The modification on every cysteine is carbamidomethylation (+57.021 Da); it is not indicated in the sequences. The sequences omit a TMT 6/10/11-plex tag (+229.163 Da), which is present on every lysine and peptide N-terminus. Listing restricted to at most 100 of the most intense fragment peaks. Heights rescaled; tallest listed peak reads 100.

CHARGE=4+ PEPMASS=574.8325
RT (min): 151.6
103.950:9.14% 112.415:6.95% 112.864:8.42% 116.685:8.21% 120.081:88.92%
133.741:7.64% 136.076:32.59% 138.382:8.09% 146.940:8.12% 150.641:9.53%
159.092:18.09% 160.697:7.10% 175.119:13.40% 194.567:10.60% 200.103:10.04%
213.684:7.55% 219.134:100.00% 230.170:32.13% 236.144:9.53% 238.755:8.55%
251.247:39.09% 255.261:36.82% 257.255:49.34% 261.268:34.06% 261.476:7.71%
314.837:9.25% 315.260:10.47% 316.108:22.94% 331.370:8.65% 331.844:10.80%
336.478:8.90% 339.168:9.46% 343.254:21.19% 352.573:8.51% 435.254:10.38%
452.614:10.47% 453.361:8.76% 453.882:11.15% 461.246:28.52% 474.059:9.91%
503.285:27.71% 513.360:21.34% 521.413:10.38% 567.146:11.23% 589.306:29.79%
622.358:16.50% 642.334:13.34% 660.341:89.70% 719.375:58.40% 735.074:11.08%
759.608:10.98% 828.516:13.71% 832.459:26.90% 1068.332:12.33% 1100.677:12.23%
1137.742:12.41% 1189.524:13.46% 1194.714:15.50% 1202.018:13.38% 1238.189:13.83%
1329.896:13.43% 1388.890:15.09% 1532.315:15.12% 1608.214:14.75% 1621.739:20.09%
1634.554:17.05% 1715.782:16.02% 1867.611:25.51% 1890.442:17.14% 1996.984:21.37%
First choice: ILGIKDDYFIAQGTQR
Chance of being right: 0.90
Elemental formula: C99[13C]8H172N24[15N]2O29
Order taken from the database: L2-G3, I4-I10, G13-Q15
Peak labels:
- immonium F, 120.081
- immonium Y, 136.076
- y1, 175.119
- intact tag, 230.170
- a1, 315.260
- b1, 343.254
- y4, 461.246
- b3, 513.360
- y5, 589.306
- y6-H2O, 642.334
- y6, 660.341

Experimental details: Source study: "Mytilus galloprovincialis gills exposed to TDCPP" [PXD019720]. Organism of origin: Mytilus galloprovincialis. Gill proteins extracted in urea/thiourea/CHAPS, pooled (4 gills), acetone-precipitated, reduced, alkylated, trypsin-digested, TMT6plex-labelled, high-pH reversed-phase fractionated (8 fractions); nanoLC-MS/MS on an LTQ Orbitrap Elite. For digestion, trypsin was used. Instrument for these spectra: LTQ Orbitrap Elite.